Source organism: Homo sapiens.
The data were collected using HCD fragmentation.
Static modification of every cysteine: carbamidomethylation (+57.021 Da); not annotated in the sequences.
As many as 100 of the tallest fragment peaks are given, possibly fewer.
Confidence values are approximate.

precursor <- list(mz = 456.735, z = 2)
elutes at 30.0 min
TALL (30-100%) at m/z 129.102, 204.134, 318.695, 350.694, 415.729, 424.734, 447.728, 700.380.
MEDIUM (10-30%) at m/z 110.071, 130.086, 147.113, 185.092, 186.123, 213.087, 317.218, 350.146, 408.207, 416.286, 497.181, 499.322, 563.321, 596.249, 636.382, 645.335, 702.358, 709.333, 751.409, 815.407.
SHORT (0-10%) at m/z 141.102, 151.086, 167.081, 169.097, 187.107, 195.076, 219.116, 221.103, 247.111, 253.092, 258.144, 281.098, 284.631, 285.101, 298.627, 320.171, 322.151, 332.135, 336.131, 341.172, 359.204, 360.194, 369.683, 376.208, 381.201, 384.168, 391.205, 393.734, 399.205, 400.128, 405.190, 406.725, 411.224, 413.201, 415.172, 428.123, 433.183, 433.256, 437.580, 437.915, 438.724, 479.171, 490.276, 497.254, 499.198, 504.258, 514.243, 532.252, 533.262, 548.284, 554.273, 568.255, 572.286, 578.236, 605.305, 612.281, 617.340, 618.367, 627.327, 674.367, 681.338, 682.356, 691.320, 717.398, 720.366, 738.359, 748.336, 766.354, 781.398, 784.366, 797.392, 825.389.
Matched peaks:
Imm-H	110.071
y1-H2O	129.102
y1-NH3	130.086
y1	147.113
a2	185.092
y2-H2O	186.123
y2-NH3	187.107
b2-H2O	195.076
y2	204.134
b2	213.087
int. M[Oxidation]V-CO	219.116
int. M[Oxidation]V	247.111
int. DH	253.092
int. HM[Oxidation]	285.101
b5++	298.627
y3	317.218
y6-CH4SO++	318.695
a3	322.151
b3-H2O	332.135
b3	350.146
y6++	350.694
int. M[Oxidation]VL	360.194
y7-CH4SO++	376.208
int. HM[Oxidation]V	384.168
y7-H2O++	399.205
int. DHM[Oxidation]	400.128
y7++	408.207
y4	416.286
precursor-CH4SO++	424.734
b4-CH4SO	433.183
precursor-H2O++	447.728
b4-H2O	479.171
b4	497.181
int. HM[Oxidation]VL	497.254
int. DHM[Oxidation]V	499.198
y5-CH4SO	499.322
b5-CH4SO	532.252
y5	563.321
a5	568.255
b5-H2O	578.236
b5	596.249
y6-CH4SO	636.382
b6-CH4SO	645.335
a6	681.338
b6-H2O	691.320
y6	700.380
b7-CH4SO	702.358
b6	709.333
a7	738.359
y7-CH4SO	751.409
b7	766.354
y7-H2O	797.392
y7	815.407
Best hit: PDHM[Oxidation]VLGK
Confidence in the match: 99%
Other candidates: nothing close
Modified residues: oxidation on M4; Intensity explained: 83%; Bond coverage: 7 of 7; Protein match: Isoleucine--tRNA ligase, cytoplasmic (IARS1, P41252); Residues whose order the peaks leave open: none